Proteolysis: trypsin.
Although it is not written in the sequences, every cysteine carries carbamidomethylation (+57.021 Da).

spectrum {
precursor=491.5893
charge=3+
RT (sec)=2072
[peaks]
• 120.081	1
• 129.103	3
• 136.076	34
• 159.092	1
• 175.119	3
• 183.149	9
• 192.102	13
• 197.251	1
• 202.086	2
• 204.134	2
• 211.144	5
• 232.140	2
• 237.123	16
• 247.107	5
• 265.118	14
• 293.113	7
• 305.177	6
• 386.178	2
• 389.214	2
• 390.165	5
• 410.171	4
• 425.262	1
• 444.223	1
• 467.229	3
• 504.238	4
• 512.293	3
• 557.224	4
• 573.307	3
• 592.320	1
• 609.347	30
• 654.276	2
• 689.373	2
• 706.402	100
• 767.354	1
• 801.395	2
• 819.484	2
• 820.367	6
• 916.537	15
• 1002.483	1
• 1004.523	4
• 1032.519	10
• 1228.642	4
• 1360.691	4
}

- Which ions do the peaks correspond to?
  136.076: imm Y, 175.119: y1, 183.149: internal PL-CO, 211.144: internal PL, 237.123: a2, 247.107: b2-H2O, 265.118: b2, 293.113: internal YE, 305.177: y5++, 390.165: internal YEP, 410.171: b3-H2O, 425.262: y3, 512.293: y4, 557.224: b4, 592.320: y5-NH3, 609.347: y5, 654.276: b5, 689.373: y6-NH3, 706.402: y6, 767.354: b6, 819.484: y7, 916.537: y8

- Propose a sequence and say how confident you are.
  YTYEPLPPSHIR
Match confidence: firm
Runners-up: none close

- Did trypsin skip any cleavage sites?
  The peptide contains none.

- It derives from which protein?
  Heterokaryon incompatibility domain-containing protein (SMACR_03869, A0A8S8ZNV7), residues 4 to 15.